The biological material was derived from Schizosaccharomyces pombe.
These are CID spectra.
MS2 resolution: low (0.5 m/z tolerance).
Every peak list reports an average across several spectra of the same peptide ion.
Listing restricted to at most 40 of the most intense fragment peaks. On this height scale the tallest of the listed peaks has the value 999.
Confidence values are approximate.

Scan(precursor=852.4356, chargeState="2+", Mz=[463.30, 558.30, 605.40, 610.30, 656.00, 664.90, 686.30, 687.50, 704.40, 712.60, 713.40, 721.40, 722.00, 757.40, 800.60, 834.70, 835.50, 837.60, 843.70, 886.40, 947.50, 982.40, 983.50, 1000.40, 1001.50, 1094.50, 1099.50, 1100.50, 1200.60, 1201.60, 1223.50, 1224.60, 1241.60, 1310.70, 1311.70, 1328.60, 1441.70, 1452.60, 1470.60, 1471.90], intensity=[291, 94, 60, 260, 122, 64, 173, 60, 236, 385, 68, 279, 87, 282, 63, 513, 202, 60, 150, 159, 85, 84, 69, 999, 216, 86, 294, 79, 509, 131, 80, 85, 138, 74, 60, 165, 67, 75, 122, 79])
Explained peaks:
463.30,y4
610.30,y5 +F
757.40,y6 +F
886.40,y7 +E
1000.40,y8 +N
1099.50,y9 +V
1200.60,y10 +T
1328.60,y11 +Q
664.90,y11^2
1441.70,y12 +L
721.40,y12^2
605.40,b5
704.40,b6 +V
947.50,b8 +NE
1094.50,b9 +F
1241.60,b10 +F
1470.60,b12 +TQ
982.40,y8-H2O
1310.70,y11-H2O
656.00,y11-H2O^2
712.60,y12-H2O^2
686.30,b6-H2O
800.60,b7-H2O
1223.50,b10-H2O
1224.60,b10-NH3
1452.60,b12-H2O
843.70,precursor-H2O^2
1001.50,y8 isotope
1100.50,y9 isotope
1201.60,y10 isotope
Putative peptide: VYLQTVNEFFTQSK - 0.99
PTMs: none
Elemental formula: C79H118N18O24
Share of listed intensity explained: 82%
Cleavages seen: 10 of 13
Protein match: Uncharacterized protein C17H9.07 (SPAC17H9.07, O13804)
Position in protein: 2-15
Organism: Schizosaccharomyces pombe
Order taken from the database: V1-Y2, T11-Q12, S13-K14